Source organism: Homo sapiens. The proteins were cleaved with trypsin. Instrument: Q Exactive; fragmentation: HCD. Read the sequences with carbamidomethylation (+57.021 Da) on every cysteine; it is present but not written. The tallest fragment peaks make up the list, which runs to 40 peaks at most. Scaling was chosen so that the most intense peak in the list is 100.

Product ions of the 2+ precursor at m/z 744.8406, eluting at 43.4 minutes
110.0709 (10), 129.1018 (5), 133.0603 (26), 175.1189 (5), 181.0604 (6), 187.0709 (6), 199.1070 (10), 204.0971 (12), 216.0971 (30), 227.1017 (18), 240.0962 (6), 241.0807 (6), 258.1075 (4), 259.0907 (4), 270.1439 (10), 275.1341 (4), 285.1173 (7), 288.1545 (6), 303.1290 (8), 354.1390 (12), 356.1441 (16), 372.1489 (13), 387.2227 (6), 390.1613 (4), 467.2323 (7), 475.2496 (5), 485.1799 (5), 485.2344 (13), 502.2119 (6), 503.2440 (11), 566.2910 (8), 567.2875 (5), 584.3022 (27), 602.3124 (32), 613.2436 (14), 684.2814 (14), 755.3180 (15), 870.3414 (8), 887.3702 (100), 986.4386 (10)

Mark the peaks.
133.0603 = y1, 204.0971 = y2, 275.1341 = y3, 887.3702 = y8, 986.4386 = y9, 216.0971 = b2, 303.1290 = b3, 390.1613 = b4, 503.2440 = b5, 602.3124 = b6, 187.0709 = y2-NH3, 258.1075 = y3-NH3, 870.3414 = y8-NH3, 285.1173 = b3-H2O, 372.1489 = b4-H2O, 485.2344 = b5-H2O, 584.3022 = b6-H2O, 475.2496 = a5, 199.1070 = PE-CO internal, 227.1017 = PE internal, 241.0807 = EE-H2O internal, 259.0907 = EE internal, 270.1439 = SSI-H2O internal, 288.1545 = SSI internal, 356.1441 = PEE internal, 387.2227 = SSIV internal, 613.2436 = PEEEQ internal, 684.2814 = PEEEQA internal

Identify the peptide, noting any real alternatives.
SQSSIVPEEEQAAN (confidence 99%)